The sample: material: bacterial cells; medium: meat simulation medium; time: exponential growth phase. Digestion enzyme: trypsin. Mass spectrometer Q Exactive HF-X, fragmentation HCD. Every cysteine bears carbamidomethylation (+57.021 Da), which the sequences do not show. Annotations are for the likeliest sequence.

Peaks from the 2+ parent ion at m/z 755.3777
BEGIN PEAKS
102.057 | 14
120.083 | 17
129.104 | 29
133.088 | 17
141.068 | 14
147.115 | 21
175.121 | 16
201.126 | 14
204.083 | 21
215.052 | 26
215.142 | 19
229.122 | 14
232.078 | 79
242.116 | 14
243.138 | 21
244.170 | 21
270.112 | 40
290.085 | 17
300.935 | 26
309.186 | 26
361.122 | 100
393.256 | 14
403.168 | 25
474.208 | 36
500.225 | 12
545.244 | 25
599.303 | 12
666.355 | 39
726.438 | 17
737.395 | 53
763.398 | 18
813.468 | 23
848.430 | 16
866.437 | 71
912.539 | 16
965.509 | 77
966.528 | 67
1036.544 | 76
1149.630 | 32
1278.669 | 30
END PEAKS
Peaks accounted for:
  102.057 immonium E
  120.083 immonium F
  129.104 y1-H2O
  147.115 y1
  201.126 VE-CO internal
  204.083 a2
  215.142 EL-CO internal
  229.122 VE internal
  232.078 b2
  243.138 EL internal
  290.085 CE internal
  361.122 b3
  393.256 y3
  403.168 CEL internal
  474.208 b4
  545.244 b5
  666.355 y6
  737.395 y7
  848.430 y8-H2O
  866.437 y8
  965.509 y9
  1036.544 y10
  1149.630 y11
  1278.669 y12
Likeliest peptide: ACELAVEAGTDFVK
ID confidence: 0.99
Bond coverage: 9 of 13 | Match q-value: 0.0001 | Source protein: Deoxyribose-phosphate aldolase (deoC, A0A1D2K9D2) | Position in protein: 139-152 | Taxon: Brochothrix thermosphacta | Residues the ladder does not order: A1-C2, G9-D11, F12-V13